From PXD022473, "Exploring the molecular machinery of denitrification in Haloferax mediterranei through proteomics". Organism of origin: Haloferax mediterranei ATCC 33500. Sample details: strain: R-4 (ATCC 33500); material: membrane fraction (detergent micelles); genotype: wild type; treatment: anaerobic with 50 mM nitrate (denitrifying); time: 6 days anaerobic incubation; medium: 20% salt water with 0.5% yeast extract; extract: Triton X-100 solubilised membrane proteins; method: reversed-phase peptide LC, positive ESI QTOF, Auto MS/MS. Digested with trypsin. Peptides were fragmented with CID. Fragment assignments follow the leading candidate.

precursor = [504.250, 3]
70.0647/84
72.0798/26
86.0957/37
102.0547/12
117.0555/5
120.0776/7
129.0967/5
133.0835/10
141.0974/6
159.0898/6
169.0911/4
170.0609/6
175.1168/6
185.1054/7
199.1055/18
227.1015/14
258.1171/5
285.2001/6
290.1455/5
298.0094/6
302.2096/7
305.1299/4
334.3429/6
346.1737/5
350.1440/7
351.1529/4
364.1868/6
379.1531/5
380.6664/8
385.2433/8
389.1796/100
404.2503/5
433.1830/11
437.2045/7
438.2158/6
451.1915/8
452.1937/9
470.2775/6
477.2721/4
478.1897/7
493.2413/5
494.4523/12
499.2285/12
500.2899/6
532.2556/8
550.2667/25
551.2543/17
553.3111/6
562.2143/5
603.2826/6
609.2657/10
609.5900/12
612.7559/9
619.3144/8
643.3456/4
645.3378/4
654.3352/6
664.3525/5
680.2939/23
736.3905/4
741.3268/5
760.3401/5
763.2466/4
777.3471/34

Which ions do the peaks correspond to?
| m/z | ion |
|---|---|
| 175.1168 | y1 |
| 290.1455 | y2 |
| 437.2045 | y3 |
| 551.2543 | y4 |
| 680.2939 | y5 |
| 777.3471 | y6 |
| 389.1796 | y6^2+ |
| 350.1440 | b2 |
| 451.1915 | b3 |
| 550.2667 | b4 |
| 760.3401 | y6-17 |
| 380.6664 | y6-17^2+ |
| 433.1830 | b3-18 |
| 532.2556 | b4-18 |
| 645.3378 | b5-18 |
| 199.1055 | int(PE-28) |
| 227.1015 | int(PE) |
| 346.1737 | int(YTV-18) |
| 364.1868 | int(YTV) |
| 385.2433 | int(TVIA) |
| 70.0647 | imm P |
| 72.0798 | imm V |
| 86.0957 | imm L/I |
| 102.0547 | imm E |
| 120.0776 | imm F |
| 159.0898 | imm W |

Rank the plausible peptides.
#1 WYTVIAPENFDR: 0.99

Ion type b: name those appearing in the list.
b2, b3 and b4.

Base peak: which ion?
You are looking at y6^2+ at m/z 389.1796, which corresponds to the last 6 residues (PENFDR), charge 2+.

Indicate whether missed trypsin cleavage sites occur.
Count: 0.

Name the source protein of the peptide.
Small ribosomal subunit protein eS1 (rps3AR, I3R3R3), residues 15 to 26.